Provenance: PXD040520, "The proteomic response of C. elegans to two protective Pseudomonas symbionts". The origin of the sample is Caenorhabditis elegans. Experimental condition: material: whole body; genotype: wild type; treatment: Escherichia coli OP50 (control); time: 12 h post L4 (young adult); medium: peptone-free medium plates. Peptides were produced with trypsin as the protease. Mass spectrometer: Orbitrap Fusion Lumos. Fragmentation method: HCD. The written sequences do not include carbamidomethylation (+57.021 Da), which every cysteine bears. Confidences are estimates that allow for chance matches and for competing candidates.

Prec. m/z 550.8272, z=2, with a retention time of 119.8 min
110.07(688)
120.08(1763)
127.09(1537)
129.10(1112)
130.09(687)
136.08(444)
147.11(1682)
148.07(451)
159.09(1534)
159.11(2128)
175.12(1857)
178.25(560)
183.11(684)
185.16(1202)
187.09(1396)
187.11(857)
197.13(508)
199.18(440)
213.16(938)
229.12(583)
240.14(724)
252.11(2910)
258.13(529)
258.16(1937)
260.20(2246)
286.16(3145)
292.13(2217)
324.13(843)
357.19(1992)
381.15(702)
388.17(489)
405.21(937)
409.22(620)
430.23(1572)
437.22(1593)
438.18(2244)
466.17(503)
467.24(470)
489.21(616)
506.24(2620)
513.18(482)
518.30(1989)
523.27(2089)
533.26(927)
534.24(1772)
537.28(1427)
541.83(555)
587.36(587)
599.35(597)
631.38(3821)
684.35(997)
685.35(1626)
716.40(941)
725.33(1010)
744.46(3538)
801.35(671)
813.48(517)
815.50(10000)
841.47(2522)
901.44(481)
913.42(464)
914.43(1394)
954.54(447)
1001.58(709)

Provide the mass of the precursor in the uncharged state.
Computed: 1099.640 Da. Method: (m/z − 1.00728) × 2.

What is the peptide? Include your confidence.
VWAIILTER
Conf.: 99%

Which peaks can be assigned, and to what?
159.09 imm W, 175.12 y1, 258.16 a2, 286.16 b2, 357.19 b3, 405.21 y3, 518.30 y4, 631.38 y5, 744.46 y6, 815.50 y7, 1001.58 y8

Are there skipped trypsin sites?
Count: 0.

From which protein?
N-terminal acetyltransferase B complex subunit NAA25 homolog (cra-1, Q21986), residues 406 to 414.

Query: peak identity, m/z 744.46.
At m/z 744.46: y6, corresponding to the last 6 residues (IILTER), charge 1+.

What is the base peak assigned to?
The peak at m/z 815.50 comes from y7, that is, the last 7 residues (AIILTER), charge 1+.